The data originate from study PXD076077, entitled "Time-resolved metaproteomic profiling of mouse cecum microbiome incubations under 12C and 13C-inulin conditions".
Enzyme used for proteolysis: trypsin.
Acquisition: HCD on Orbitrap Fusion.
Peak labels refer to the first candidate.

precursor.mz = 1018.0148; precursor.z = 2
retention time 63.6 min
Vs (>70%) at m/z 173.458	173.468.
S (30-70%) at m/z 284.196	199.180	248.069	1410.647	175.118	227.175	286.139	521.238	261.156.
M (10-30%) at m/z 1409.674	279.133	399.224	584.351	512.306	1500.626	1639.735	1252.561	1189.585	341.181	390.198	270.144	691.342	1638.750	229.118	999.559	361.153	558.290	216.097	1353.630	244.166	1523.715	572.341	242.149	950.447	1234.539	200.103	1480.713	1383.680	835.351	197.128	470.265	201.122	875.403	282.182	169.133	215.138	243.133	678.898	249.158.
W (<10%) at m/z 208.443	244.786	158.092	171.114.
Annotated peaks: a2 at 199.18 | b2 at 227.18 | y3 at 261.16 | b3 at 284.20 | GID internal at 286.14 | y4 at 390.20 | IGID internal at 399.22 | b5 at 512.31 | y5 at 521.24 | y7 at 691.34 | y9 at 950.45 | y12-H2O at 1234.54 | y12 at 1252.56 | y13 at 1353.63 | y14 at 1410.65 | y15 at 1523.72 | y16 at 1638.75
Candidate peptides:
#1 IIGIDLGTTNSC(+57.02)VAVMEGGK (99%)
Mods: carbamidomethylation on C12
Molecular formula: C85H147N23O30S2
Precursor error: +1.2 ppm
Intensity explained: 37%
Backbone bonds with an ion: 12 of 19
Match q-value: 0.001
Order not fixed by the main ion series: T9-S11, C12-V13, A14-V15, G18-K20